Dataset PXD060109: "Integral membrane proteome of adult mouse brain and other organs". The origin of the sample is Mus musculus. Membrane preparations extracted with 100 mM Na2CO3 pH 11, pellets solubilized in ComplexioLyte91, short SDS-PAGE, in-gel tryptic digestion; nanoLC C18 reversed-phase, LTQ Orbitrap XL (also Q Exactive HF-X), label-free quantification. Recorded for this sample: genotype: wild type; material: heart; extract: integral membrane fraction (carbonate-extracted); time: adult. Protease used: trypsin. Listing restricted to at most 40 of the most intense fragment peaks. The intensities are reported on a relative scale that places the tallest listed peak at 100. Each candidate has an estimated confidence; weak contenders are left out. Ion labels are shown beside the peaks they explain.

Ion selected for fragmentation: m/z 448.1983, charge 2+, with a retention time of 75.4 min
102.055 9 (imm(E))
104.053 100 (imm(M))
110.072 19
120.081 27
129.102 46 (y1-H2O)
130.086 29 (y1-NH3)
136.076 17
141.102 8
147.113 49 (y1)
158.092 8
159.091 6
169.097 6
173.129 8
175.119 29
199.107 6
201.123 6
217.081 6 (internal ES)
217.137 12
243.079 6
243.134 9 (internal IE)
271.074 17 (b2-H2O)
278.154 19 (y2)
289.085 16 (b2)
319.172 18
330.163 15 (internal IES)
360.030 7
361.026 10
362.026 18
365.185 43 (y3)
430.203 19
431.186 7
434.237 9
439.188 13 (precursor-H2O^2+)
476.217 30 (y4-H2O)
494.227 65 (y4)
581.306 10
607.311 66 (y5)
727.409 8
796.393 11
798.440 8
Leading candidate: [Formyl]-EMIESMK
Reliability: 0.85
Elemental formula: C36H62N8O14S2 | Theoretical neutral mass: 894.3827 Da | Matched intensity: 65% | Backbone bonds with an ion: 5 of 6 | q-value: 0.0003 | Source protein: NAD(P) transhydrogenase, mitochondrial (Nnt, Q61941) | Organism: Mus musculus | Precursor neutral mass: 894.382 Da